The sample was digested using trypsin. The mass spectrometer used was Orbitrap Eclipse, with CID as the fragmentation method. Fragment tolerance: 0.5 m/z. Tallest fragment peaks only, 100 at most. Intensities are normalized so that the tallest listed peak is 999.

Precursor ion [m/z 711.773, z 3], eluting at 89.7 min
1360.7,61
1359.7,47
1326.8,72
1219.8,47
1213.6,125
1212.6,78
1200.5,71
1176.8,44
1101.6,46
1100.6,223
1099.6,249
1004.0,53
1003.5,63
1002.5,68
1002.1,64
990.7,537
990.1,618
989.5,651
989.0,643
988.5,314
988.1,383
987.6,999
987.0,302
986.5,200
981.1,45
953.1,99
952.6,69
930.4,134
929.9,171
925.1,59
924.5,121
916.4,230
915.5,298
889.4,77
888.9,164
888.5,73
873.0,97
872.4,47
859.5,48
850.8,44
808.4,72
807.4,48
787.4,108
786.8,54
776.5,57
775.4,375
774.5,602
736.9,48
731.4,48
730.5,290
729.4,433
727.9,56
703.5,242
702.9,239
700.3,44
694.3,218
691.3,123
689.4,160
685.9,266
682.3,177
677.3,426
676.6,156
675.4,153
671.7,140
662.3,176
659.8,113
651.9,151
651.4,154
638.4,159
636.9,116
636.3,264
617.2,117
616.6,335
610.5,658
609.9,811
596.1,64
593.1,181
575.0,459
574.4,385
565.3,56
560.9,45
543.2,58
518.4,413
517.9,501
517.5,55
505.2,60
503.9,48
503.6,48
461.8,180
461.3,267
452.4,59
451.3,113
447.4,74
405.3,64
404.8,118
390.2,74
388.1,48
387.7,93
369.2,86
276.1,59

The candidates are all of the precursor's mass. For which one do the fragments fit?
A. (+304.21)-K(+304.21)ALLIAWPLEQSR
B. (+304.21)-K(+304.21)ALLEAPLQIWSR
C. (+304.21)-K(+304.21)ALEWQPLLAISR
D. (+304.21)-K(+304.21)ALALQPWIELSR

Candidate A. Matched b and y ion counts: 15 for A, 10 for B, 6 for C and 7 for D.

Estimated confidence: confident
Marked peaks: 390.2 [y_3], 404.8 [b_2++], 461.3 [b_3++], 517.9 [b_4++], 574.4 [b_5++], 609.9 [b_6++], 703.5 [b_7++], 729.4 [y_6], 873.0 [b_10++], 915.5 [y_7], 986.5 [y_8], 1099.6 [y_9], 1212.6 [y_10]